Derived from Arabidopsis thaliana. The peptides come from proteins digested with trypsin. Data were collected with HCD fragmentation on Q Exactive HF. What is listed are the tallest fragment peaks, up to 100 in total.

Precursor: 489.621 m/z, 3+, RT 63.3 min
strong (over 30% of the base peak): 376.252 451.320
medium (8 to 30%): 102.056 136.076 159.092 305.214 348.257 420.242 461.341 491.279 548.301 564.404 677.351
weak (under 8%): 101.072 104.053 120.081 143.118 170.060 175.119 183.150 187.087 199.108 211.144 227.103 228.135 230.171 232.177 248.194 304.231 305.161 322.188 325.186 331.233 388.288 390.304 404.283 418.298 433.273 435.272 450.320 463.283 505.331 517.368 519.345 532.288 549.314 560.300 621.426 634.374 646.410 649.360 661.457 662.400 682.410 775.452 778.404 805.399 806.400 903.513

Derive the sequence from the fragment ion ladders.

The uncharged mass of the precursor at m/z 489.621 (3+) is 1465.841 Da.

With water plus a proton (19.018) as the starting point, the y ladder from the C-terminus reads:
y1 451.320: +432.302 = K(+304.21)
y2 564.404: +113.084 = L/I
y3 661.457: +97.053 = P
Going from the last y ion to the whole peptide (MH+): 805.39 = a stretch of undetermined residues

With a proton (1.007) as the starting point, the b ladder from the N-terminus reads:
b1 420.242: +419.235 = D with the terminal +304.21
b2 491.279: +71.037 = A
b4 806.400: +315.121 = a gap consistent with E + W
Delta (MH+ - H2O - last b): 642.44 = a stretch of undetermined residues

Partial sequence: [TMTpro]-DA[315.121]PLK[TMTpro]. I and L are not distinguished.

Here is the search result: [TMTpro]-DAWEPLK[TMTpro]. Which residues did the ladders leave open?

WE weighs 315.122, for the gap of 315.121.
Peptide mass: 1465.843 Da (calculated).

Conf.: 99%
Annotation: 451.320: y(1), 102.056: immonium E, 491.279: b(2), 420.242: b(1), 564.404: y(2), 305.214: whole tag, 159.092: immonium W, 661.457: y(3), 649.360: a(3), 806.400: b(4), 463.283: a(2), 331.233: y(3)^2+, 778.404: a(4)
Likely co-fragmented peptide: [TMTpro]-AGDEQLNLFR [z=3] - 175.119: y(1), 322.188: y(2), 433.273: b(2), 435.272: y(3), 548.301: b(3), 549.314: y(4), 662.400: y(5), 805.399: b(5)